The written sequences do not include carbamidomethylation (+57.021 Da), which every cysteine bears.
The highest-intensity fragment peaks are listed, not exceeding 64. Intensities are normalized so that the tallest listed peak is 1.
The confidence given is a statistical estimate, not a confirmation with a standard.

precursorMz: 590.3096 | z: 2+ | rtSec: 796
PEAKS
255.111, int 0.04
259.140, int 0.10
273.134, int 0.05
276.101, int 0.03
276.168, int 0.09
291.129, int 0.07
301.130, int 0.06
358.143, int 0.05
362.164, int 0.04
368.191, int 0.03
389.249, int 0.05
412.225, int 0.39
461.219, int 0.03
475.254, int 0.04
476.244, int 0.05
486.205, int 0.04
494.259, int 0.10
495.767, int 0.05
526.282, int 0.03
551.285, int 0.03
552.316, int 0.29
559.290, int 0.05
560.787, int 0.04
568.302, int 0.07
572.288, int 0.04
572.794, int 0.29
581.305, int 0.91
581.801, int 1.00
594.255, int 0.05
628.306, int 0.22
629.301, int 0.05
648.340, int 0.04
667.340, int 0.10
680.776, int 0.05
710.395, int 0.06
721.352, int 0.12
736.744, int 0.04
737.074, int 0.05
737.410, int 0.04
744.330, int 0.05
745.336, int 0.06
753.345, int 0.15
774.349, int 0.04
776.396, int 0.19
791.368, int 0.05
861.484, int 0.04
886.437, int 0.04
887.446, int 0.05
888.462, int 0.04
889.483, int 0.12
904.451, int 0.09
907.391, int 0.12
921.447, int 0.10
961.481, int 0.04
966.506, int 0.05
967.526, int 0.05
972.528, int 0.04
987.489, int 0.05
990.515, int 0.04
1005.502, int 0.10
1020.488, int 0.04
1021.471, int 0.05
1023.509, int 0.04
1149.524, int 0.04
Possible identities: {"QLDRDYITR": "confident"}
Mods: none; Theoretical neutral mass: 1178.6044 Da; Share of listed intensity explained: 57%; Taxon: Myxococcus xanthus; Measured neutral mass: 1178.605 Da; Stretches of unproven order: L2-D3
Labelled peaks:
276.168,y2
389.249,y3
552.316,y4
667.340,y5
412.225,y6^2+
526.282,y8^2+
628.306,b5
791.368,b6
904.451,b7
1005.502,b8
259.140,y2-NH3
921.447,y7-NH3
461.219,y7-NH3^2+
774.349,b6-NH3
886.437,b7-H2O
987.489,b8-H2O
581.305,prec-H2O^2+
581.801,prec-NH3^2+
887.446,b7-H2O iso1

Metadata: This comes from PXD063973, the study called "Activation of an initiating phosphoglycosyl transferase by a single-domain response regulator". Species sampled: Myxococcus xanthus DK 1622. Sample conditions: strain: DK1622 background; material: cells. Proteins were digested with trypsin. Fragmentation: HCD; instrument: Orbitrap Exploris 480.